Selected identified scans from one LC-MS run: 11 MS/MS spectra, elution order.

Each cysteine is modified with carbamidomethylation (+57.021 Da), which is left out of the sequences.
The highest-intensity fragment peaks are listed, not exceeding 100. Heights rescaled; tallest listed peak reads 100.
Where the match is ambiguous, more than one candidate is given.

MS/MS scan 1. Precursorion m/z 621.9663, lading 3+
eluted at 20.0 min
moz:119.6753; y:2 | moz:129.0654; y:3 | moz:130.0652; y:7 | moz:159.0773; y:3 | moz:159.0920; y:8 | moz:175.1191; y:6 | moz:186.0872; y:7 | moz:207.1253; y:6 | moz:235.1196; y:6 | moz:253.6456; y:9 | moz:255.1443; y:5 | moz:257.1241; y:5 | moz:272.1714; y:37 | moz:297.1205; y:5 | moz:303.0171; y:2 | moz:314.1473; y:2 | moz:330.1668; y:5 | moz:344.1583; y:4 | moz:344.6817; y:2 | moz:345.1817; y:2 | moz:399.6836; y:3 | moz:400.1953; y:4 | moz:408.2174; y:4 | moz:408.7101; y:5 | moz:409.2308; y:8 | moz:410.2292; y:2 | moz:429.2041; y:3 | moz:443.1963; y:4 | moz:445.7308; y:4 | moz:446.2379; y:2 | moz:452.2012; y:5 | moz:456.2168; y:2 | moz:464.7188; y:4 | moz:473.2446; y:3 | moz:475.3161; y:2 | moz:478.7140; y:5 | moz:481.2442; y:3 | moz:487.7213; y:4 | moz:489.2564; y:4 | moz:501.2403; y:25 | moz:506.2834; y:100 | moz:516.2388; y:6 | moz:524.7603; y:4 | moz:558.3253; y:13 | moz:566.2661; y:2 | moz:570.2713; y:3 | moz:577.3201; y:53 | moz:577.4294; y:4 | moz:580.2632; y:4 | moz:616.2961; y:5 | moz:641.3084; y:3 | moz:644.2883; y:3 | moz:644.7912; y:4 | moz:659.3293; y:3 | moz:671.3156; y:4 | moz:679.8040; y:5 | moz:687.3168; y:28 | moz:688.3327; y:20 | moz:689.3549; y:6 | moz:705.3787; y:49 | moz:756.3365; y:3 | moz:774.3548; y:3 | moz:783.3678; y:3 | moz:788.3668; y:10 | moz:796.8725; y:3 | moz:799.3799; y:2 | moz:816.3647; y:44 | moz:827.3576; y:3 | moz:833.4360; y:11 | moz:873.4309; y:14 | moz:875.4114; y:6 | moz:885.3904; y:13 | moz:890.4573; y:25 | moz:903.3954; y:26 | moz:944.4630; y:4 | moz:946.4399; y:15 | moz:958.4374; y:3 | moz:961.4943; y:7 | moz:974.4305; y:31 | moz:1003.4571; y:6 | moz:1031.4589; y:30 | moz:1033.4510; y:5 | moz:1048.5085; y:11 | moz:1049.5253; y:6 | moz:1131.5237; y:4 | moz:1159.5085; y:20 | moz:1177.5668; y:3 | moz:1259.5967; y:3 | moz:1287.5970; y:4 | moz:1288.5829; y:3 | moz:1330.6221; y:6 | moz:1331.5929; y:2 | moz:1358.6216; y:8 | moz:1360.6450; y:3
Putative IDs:
1) SRQEWESAGQQAPHPR, 98%
Bond coverage: 12 of 15 | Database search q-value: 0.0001
Interpreted peaks:
int. AG	129.0654
int. SA	159.0773
immonium W	159.0920
y1	175.1191
int. GQ	186.0872
int. PH-CO	207.1253
int. PH	235.1196
y4 2+	253.6456
y2-NH3	255.1443
int. QQ	257.1241
y2	272.1714
int. GQQ	314.1473
b5 2+	344.1583
y6-NH3 2+	344.6817
b6-H2O 2+	399.6836
y7-NH3 2+	408.7101
y3	409.2308
b7-H2O 2+	443.1963
y8 2+	445.7308
b7 2+	452.2012
a4	473.2446
b8-H2O 2+	478.7140
y9 2+	481.2442
b8 2+	487.7213
y4-NH3	489.2564
b4	501.2403
y4	506.2834
y10 2+	524.7603
y5	577.3201
b10 2+	580.2632
precursor-NH3 3+	616.2961
b11 2+	644.2883
b11 2+ isotope	644.7912
a5	659.3293
b12 2+	679.8040
b5	687.3168
y6	705.3787
a6	788.3668
b14 2+	796.8725
b6	816.3647
y7	833.4360
y8-NH3	873.4309
b7-H2O	885.3904
y8	890.4573
b7	903.3954
y9-NH3	944.4630
a8	946.4399
y9	961.4943
b8	974.4305
a9	1003.4571
b9	1031.4589
a10	1131.5237
b10	1159.5085
y11	1177.5668
b12	1358.6216

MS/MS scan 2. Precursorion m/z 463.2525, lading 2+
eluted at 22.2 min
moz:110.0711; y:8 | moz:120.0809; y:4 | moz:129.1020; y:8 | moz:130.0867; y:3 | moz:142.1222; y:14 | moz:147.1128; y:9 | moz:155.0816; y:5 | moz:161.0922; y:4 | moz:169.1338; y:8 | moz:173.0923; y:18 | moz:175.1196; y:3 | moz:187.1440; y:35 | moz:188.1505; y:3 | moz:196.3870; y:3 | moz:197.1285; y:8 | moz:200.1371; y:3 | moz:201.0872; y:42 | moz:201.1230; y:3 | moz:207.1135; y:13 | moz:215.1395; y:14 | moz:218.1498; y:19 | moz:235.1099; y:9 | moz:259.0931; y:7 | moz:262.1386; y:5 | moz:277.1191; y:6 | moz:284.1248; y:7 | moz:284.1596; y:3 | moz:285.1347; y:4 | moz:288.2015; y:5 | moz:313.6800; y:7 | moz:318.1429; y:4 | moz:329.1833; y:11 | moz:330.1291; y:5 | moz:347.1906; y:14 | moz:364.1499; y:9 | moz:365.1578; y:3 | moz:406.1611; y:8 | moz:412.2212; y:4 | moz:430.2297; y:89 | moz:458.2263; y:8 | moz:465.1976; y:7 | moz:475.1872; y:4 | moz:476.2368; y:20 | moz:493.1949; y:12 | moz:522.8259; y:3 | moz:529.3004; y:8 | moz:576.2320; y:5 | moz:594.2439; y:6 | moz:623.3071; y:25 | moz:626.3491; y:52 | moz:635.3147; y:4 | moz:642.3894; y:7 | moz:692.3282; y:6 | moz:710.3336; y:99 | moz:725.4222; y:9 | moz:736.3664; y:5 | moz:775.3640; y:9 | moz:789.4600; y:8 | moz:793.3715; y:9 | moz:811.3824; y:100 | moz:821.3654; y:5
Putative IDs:
1) AEVPVPADK, 99%
Bond coverage: 6 of 8 | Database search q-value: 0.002
Interpreted peaks:
y1-H2O	129.1020
y1-NH3	130.0867
y1	147.1128
a2	173.0923
b2	201.0872
y2	262.1386
int. PAD	284.1248
y6 2+	313.6800
y4-H2O	412.2212
y4	430.2297
y5	529.3004
y6	626.3491
y7	725.4222
Likely also present: ITSFEEAK/2 at m/z 462.74, with b2 215.1395, y2 218.1498, y3 347.1906, y4 476.2368, y5 623.3071, y6 710.3336, y7 811.3824

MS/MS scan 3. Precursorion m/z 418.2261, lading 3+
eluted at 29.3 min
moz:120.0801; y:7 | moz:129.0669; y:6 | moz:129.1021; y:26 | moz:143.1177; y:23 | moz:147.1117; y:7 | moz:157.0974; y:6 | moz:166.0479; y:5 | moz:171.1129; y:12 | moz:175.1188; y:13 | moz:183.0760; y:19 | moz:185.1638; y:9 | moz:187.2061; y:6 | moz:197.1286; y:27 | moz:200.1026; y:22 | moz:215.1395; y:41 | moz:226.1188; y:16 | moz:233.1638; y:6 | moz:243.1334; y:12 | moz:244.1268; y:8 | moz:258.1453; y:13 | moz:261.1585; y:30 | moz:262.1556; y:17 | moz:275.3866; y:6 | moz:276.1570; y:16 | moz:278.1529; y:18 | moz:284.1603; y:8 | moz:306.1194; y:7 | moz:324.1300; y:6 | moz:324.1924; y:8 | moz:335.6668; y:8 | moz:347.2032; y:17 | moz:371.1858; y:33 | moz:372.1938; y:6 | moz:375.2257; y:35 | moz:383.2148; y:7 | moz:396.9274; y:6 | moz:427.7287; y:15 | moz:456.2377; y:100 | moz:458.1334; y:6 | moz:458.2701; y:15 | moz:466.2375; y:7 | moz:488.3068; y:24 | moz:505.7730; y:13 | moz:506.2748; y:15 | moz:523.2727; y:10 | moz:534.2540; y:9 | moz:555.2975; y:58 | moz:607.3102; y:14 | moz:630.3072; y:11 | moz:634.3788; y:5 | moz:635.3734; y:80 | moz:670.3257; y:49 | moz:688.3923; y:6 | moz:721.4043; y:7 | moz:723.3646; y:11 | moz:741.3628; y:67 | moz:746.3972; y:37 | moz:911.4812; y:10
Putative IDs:
1) ELVGLADHAATR, 99%
Bond coverage: 8 of 11 | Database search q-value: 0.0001
Interpreted peaks:
int. VG-CO	129.1021
int. GL-CO	143.1177
int. VG	157.0974
int. GL	171.1129
y1	175.1188
a2	215.1395
int. AAT-H2O	226.1188
b2	243.1334
int. AAT	244.1268
y5 2+	278.1529
int. ADH	324.1300
b3-H2O	324.1924
y6 2+	335.6668
y3	347.2032
y7 2+	371.1858
y8 2+	427.7287
y9 2+	456.2377
y10 2+	505.7730
y10 2+ isotope	506.2748
y5	555.2975
y6	670.3257
y7	741.3628

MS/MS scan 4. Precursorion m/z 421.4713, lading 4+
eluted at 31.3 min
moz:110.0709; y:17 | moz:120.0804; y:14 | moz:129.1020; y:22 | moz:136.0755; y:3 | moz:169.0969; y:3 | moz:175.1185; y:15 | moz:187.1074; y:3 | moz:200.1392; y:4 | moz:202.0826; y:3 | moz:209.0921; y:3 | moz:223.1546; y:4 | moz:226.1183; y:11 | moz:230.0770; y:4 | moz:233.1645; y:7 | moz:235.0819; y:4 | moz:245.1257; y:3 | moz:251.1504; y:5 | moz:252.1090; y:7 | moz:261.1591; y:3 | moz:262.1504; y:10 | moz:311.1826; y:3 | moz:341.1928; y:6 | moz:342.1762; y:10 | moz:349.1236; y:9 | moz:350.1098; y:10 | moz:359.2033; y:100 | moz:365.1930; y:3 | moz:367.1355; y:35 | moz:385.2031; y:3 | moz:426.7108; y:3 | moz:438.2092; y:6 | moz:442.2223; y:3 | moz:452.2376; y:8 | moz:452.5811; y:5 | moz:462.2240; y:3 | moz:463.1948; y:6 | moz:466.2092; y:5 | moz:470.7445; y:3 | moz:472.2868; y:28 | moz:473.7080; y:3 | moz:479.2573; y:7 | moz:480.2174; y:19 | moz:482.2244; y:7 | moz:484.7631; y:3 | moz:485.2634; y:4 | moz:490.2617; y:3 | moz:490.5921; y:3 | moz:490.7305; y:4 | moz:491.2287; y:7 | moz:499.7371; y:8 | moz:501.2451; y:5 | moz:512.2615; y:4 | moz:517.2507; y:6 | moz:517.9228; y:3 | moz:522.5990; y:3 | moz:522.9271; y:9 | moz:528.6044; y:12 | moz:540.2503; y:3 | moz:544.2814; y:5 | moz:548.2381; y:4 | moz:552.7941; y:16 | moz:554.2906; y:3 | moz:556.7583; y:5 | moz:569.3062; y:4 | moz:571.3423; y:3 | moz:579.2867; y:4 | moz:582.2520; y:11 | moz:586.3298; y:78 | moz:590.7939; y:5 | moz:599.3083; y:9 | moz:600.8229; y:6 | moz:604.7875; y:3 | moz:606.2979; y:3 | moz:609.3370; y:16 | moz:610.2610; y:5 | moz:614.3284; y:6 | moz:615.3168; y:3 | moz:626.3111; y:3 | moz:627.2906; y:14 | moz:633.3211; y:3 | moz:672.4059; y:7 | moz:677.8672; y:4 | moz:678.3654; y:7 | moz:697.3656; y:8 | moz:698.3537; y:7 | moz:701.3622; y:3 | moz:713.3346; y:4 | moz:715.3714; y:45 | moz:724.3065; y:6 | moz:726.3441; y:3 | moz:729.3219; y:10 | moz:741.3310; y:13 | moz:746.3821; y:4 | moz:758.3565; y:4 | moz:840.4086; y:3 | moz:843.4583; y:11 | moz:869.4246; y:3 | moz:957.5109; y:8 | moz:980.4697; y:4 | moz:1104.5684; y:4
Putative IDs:
1) VDNHLFNKENLPSR, 99%
Bond coverage: 13 of 13 | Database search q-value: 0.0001
Interpreted peaks:
immonium H	110.0709
immonium F	120.0804
y1	175.1185
a2	187.1074
int. DN-CO	202.0826
int. HL-CO	223.1546
int. DN	230.0770
int. LF-CO	233.1645
y2-NH3	245.1257
int. HL	251.1504
int. NH	252.1090
int. LF	261.1591
y2	262.1504
y3-H2O	341.1928
y3-NH3	342.1762
y3	359.2033
int. NHL	365.1930
int. DNH	367.1355
a4	438.2092
b11 3+	442.2223
y11 3+	452.2376
b4	466.2092
y8-NH3 2+	470.7445
y4	472.2868
y8 2+	479.2573
int. DNHL	480.2174
y12 3+	490.2617
y12 3+ isotope	490.5921
int. NHLF	512.2615
y13 3+	528.6044
y9-NH3 2+	544.2814
y9 2+	552.7941
y5-NH3	569.3062
b5	579.2867
y5	586.3298
y10-NH3 2+	600.8229
b10 2+	606.2979
y10 2+	609.3370
y11 2+	677.8672
y6-H2O	697.3656
y6-NH3	698.3537
y6	715.3714
b6	726.3441
b7	840.4086
y7	843.4583
y8	957.5109
y9	1104.5684

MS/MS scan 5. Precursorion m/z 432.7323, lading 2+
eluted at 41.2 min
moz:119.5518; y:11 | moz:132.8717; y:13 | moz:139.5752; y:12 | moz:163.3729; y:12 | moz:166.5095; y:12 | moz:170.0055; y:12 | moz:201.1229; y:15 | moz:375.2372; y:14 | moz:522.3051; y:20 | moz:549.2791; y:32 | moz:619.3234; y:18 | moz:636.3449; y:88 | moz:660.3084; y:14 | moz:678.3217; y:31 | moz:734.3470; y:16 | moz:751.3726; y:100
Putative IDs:
1) LDNFSLR, 99%
Bond coverage: 4 of 6 | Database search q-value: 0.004
Interpreted peaks:
a2	201.1229
y3	375.2372
y4	522.3051
y5-NH3	619.3234
y5	636.3449
y6-NH3	734.3470
y6	751.3726

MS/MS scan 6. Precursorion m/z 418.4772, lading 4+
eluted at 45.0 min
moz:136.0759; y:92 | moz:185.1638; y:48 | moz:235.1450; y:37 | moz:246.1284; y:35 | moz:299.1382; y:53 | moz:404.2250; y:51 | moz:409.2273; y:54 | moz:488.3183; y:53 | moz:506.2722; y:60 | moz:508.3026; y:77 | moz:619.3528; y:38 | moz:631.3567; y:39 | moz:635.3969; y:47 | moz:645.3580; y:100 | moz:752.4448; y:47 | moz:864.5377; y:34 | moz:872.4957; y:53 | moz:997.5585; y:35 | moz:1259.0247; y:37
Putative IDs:
1) IVYYLM(+15.99)NIHVHPR, 90%
Bond coverage: 4 of 12 | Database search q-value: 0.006
Interpreted peaks:
immonium Y	136.0759
a2	185.1638
y3	409.2273
y4	508.3026
y5	645.3580
y7	872.4957

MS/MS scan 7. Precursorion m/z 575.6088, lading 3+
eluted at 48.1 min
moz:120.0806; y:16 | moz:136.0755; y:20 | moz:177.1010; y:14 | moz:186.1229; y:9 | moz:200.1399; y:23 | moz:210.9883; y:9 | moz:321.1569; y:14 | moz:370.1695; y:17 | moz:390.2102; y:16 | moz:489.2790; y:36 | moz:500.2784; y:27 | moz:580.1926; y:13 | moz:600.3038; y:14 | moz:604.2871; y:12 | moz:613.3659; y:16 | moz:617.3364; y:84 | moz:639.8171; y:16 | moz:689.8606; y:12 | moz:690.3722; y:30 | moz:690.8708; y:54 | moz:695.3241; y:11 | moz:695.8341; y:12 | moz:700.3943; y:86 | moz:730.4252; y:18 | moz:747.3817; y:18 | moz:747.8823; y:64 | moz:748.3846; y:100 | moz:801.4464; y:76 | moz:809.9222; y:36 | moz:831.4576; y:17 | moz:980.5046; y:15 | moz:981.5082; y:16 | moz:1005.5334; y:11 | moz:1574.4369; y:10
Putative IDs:
1) YGDDEVTNTLQVQSR, 90%
Bond coverage: 6 of 14 | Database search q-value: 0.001
Interpreted peaks:
immonium Y	136.0755
y3	390.2102
y4	489.2790
b5	580.1926
y5-NH3	600.3038
y5	617.3364
y6	730.4252
y7	831.4576

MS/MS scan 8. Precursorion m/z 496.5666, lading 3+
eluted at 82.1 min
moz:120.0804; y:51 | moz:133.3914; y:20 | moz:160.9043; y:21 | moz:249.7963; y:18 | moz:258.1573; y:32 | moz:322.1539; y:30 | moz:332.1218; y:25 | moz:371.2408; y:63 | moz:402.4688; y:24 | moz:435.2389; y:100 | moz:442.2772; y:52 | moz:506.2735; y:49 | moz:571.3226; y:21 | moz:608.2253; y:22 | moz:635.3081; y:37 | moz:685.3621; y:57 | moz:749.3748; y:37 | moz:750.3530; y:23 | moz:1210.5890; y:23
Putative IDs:
1) EFFDSLNEAIM(+15.99)R, 90%
Bond coverage: 4 of 11 | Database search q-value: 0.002
Interpreted peaks:
immonium F	120.0804
y2-CH4SO	258.1573
y2	322.1539
y3-CH4SO	371.2408
y3	435.2389
y4-CH4SO	442.2772
y4	506.2735
y5-CH4SO	571.3226
b5-H2O	608.2253
y5	635.3081
y6-CH4SO	685.3621

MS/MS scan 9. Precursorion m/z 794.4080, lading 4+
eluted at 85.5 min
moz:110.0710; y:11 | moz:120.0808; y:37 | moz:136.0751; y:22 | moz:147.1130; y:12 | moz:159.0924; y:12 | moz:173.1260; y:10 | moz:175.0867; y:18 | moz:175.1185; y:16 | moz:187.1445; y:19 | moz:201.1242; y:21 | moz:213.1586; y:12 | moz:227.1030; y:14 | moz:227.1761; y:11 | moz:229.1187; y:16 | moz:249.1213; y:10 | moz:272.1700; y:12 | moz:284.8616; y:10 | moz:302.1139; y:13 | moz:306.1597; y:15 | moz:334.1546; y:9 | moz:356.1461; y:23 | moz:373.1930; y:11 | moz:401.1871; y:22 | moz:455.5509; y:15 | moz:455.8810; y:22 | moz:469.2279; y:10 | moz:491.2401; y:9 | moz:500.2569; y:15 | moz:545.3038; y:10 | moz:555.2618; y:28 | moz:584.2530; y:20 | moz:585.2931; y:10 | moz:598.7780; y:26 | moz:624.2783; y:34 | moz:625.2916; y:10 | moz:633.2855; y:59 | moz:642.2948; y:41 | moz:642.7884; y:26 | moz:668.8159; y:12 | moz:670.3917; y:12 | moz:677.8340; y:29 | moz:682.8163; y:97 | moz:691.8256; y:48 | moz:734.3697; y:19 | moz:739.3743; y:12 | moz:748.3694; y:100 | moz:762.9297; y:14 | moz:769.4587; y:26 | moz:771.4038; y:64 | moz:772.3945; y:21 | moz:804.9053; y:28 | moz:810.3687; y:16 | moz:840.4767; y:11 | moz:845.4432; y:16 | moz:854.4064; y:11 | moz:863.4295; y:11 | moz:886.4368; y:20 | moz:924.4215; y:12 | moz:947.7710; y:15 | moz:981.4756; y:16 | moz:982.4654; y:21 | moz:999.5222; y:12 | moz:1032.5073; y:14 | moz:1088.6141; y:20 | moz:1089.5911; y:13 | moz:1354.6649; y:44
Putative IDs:
1) HYASHTGGAVGASSVLLVLPEELDPEAVNNK, 90%
Bond coverage: 14 of 30 | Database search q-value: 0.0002
Interpreted peaks:
immonium H	110.0710
immonium Y	136.0751
y1	147.1130
int. LD-CO	201.1242
int. VL	213.1586
int. PE	227.1030
int. LL	227.1761
int. LD	229.1187
int. PEE	356.1461
int. LPEE	469.2279
b10 2+	491.2401
y9 2+	500.2569
y5	545.3038
b12 2+	555.2618
b13 2+	598.7780
int. PEAVNN	625.2916
b14-H2O 2+	633.2855
b14 2+	642.2948
y12-H2O 2+	668.8159
y12 2+	677.8340
b15-H2O 2+	682.8163
b15 2+	691.8256
y13 2+	734.3697
b16-H2O 2+	739.3743
b16 2+	748.3694
y7	771.4038
b17 2+	804.9053
b18-H2O 2+	845.4432
y8	886.4368
y9-NH3	982.4654
y9	999.5222
y12	1354.6649

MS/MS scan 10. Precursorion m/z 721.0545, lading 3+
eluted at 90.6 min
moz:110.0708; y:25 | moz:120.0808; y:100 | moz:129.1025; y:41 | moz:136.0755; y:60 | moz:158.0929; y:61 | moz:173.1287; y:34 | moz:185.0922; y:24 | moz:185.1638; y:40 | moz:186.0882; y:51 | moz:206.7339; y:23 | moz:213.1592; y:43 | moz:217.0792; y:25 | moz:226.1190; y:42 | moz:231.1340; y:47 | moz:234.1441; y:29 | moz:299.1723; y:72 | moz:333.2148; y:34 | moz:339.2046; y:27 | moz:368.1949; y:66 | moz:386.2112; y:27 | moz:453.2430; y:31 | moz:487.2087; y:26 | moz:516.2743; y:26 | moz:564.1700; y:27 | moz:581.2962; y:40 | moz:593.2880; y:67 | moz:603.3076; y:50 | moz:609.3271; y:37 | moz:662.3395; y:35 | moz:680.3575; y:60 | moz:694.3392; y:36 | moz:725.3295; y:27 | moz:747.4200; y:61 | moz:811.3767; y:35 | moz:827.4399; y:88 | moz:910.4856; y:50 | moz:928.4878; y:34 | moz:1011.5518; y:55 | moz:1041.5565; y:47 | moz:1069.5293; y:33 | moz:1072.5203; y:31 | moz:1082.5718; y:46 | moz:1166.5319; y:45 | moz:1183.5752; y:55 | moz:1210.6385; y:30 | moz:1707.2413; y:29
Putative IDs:
1) NAISLPQLNQATYDSLVVSK, 90%
Bond coverage: 9 of 19 | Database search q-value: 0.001
Interpreted peaks:
y1-H2O	129.1025
immonium Y	136.0755
a2	158.0929
b2	186.0882
y2	234.1441
b3	299.1723
y3	333.2148
int. LPQ	339.2046
b4-H2O	368.1949
y7	747.4200
y8	910.4856
y9	1011.5518
y10	1082.5718
y11	1210.6385

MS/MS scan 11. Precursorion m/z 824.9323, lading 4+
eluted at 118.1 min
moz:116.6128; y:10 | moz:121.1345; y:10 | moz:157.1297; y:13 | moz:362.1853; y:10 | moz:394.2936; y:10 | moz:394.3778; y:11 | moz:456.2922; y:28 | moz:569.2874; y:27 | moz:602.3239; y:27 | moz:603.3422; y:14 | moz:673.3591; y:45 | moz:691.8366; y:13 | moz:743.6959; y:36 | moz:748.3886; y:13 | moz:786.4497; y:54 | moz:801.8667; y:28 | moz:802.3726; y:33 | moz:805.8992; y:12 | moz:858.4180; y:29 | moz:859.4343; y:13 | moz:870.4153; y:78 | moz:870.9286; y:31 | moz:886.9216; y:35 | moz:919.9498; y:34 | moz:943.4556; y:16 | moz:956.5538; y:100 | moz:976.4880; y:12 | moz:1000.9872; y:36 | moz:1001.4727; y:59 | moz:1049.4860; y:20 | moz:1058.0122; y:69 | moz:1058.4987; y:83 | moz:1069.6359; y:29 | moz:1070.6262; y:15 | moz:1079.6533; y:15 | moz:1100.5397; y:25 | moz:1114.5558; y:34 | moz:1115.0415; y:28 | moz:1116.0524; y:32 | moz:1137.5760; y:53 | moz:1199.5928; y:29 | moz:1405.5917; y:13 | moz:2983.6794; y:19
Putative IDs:
1) RPWEEGNREDGYLLGLDNLIGILANLAER, 90%
Bond coverage: 13 of 28 | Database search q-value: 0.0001
Interpreted peaks:
b4	569.2874
y5	602.3239
y6	673.3591
y7	786.4497
b13 2+	801.8667
b13 2+ isotope	802.3726
b14 2+	858.4180
b15 2+	886.9216
b16 2+	943.4556
y9	956.5538
b17 2+	1000.9872
b18-NH3 2+	1049.4860
b18 2+	1058.0122
y10	1069.6359
b19 2+	1114.5558
b21 2+	1199.5928

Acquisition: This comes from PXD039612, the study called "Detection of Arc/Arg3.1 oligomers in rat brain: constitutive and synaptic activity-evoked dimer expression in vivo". The sample comes from Rattus norvegicus. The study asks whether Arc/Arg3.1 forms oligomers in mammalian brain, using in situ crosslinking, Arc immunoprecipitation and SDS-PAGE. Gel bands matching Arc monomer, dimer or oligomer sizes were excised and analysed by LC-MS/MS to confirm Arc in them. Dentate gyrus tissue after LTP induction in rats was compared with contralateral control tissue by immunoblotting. Enzyme: trypsin. Fragmentation: HCD; instrument: Orbitrap Exploris 480.